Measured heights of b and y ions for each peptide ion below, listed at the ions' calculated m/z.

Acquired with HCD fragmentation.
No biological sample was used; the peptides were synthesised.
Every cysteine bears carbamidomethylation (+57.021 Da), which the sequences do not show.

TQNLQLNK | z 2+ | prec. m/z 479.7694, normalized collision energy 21
147.113;60 y1
230.114;569 b2
261.156;100 y2
344.156;70 b3
374.240;100 y3
429.246;110 y7^2
457.241;70 b4
502.298;120 y4
585.299;50 b5
615.382;140 y5
698.383;50 b6
729.425;999 y6
812.426;20 b7
857.484;40 y7

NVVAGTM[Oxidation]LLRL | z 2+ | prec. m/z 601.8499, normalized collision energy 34
132.102;10 y1
214.119;999 b2
288.203;120 y2
313.187;360 b3
331.207;10 y5^2
381.731;20 y6^2
384.224;20 b4
401.287;60 y3
445.760;20 y8^2
495.294;20 y9^2
514.371;60 y4
661.407;60 y5
762.454;50 y6
819.476;340 y7
890.513;539 y8
989.581;440 y9

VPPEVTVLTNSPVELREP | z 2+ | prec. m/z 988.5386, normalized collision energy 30
197.128;140 b2
401.214;40 y3
423.224;190 b4
514.298;70 y4
522.292;120 b5
623.340;80 b6
643.341;30 y5
722.408;90 b7
835.492;60 b8
839.462;80 y7
890.478;80 y16^2
926.494;90 y8
931.007;40 b17^2
939.004;999 y17^2
1040.537;100 y9
1141.585;210 y10
1254.669;210 y11
1353.737;60 y12
1454.785;170 y13
1553.853;40 y14
1779.949;140 y16

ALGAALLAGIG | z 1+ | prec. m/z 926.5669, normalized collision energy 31
185.128;50 b2
189.123;20 y2
242.150;120 b3
246.145;10 y3
313.187;330 b4
317.182;30 y4
384.224;719 b5
430.266;20 y5
497.308;999 b6
543.350;20 y6
610.392;260 b7
681.429;90 b8
738.451;270 b9
851.535;30 b10

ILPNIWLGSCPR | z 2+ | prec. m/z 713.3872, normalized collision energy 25
227.175;60 b2
272.172;20 y2
432.202;20 y3
438.271;20 b4
519.234;20 y4
551.355;30 b5
576.256;170 y5
600.303;999 y10^2
656.845;50 y11^2
689.340;100 y6
737.434;20 b6
850.519;10 b7
875.419;170 y7
988.503;50 y8
1102.546;20 y9
1199.599;120 y10

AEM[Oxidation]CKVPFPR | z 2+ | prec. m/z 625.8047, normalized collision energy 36
175.119;450 y1
201.087;160 b2
272.172;130 y2
348.122;60 b3
419.240;60 y3
452.247;20 y7^2
516.293;999 y4
525.765;50 y8^2
615.361;390 y5
735.316;30 b6
743.456;170 y6
903.487;210 y7

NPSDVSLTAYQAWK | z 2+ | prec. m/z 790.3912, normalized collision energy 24
147.113;106 y1
212.103;341 b2
299.135;71 b3
333.192;165 y2
404.229;153 y3
414.162;411 b4
513.230;411 b5
532.288;129 y4
600.262;129 b6
695.351;270 y5
713.346;82 b7
733.370;505 y13^2
766.388;317 y6
814.394;59 b8
867.436;694 y7
885.431;35 b9
980.520;364 y8
1048.495;35 b10
1067.552;999 y9
1166.620;294 y10
1176.553;24 b11
1247.590;35 b12
1281.647;306 y11
1368.679;200 y12
1433.670;24 b13

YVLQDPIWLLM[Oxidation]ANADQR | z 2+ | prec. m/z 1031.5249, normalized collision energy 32
175.119;90 y1
263.139;999 b2
303.178;679 y2
376.223;280 b3
418.204;110 y3
489.242;100 y4
504.282;90 b4
603.284;210 y5
617.306;50 y10^2
619.309;250 b5
674.322;330 y6
716.361;30 b6
722.374;150 y12^2
779.888;20 y13^2
821.357;360 y7
829.445;80 b7
934.441;500 y8
1015.525;70 b8
1047.525;420 y9
1128.609;40 b9
1233.604;450 y10
1346.688;60 y11
1443.741;519 y12
1558.768;140 y13
1686.827;20 y14